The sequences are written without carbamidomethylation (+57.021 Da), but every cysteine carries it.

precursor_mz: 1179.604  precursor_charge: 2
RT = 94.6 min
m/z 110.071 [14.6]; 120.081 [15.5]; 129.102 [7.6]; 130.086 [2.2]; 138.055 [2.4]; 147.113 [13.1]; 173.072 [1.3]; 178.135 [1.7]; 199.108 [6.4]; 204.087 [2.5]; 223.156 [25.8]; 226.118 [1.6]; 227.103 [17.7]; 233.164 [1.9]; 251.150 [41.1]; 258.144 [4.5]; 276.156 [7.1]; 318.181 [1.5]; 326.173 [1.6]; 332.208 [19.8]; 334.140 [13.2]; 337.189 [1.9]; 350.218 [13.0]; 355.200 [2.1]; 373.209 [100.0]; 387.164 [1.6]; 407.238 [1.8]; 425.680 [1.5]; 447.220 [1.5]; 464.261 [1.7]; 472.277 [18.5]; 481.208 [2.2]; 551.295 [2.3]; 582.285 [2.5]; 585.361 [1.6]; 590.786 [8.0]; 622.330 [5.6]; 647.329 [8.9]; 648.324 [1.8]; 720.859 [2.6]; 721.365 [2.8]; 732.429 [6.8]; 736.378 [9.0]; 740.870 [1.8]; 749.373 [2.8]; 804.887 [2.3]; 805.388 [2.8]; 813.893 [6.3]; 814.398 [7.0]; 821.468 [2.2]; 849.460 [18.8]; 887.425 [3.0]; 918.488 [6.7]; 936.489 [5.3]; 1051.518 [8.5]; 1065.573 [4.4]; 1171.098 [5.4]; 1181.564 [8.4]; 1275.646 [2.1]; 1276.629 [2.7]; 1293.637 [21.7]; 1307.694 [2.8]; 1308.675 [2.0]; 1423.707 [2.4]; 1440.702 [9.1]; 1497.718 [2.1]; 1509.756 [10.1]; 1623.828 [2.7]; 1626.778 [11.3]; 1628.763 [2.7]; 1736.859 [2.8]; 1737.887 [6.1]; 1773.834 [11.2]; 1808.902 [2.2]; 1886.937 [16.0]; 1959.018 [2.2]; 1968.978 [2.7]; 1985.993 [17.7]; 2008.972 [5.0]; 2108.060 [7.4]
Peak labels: 110.071: Imm-H | 120.081: Imm-F | 129.102: y1-H2O+ | 130.086: y1-NH3+ | 147.113: y1+ | 199.108: internal PE-CO | 223.156: a2+ | 227.103: internal PE | 251.150: b2+ | 258.144: y2-H2O+ | 276.156: y2+ | 318.181: internal IFG | 326.173: internal VPE | 332.208: b3-H2O+ | 334.140: internal FGE | 350.218: b3+ | 355.200: y3-H2O+ | 373.209: y3+ | 407.238: b4+ | 464.261: b5+ | 472.277: y4+ | 481.208: internal FGEF | 551.295: b6+ | 585.361: y5+ | 590.786: b12++ | 622.330: b7+ | 647.329: b13++ | 720.859: b14++ | 721.365: b14++ M+1 | 732.429: y6+ | 736.378: b8+ | 740.870: b15-NH3++ | 749.373: b15++ | 804.887: b16-H2O++ | 805.388: b16-NH3++ | 813.893: b16++ | 814.398: b16++ M+1 | 821.468: a9+ | 849.460: b9+ | 887.425: b17++ | 918.488: y8+ | 936.489: b10+ | 1051.518: b11+ | 1065.573: y9+ | 1171.098: prec-NH3++ | 1275.646: b13-H2O+ | 1276.629: b13-NH3+ | 1293.637: b13+ | 1307.694: y11+ | 1423.707: b14-NH3+ | 1440.702: b14+ | 1497.718: b15+ | 1509.756: y13+ | 1626.778: b16+ | 1736.859: y15+ | 1773.834: b17+ | 1886.937: b18+ | 1968.978: b19-NH3+ | 1985.993: b19+ | 2008.972: y19+ | 2108.060: y20+
Top hit: HLVGGSANISDEIFGEFIVPEK
Probability: 99%
PTMs: none; Theoretical neutral mass: 2357.1903 Da; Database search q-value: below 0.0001; Organism: Solanum lycopersicum; Measured neutral mass: 2357.193 Da

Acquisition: Sample: Solanum lycopersicum. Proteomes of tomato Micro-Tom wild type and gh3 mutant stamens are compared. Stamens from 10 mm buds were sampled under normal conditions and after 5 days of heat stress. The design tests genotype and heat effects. Conditions of this sample: strain: Micro-Tom; material: stamens from 10 mm floral buds. For digestion, trypsin was used. Note that the instrument was Q Exactive.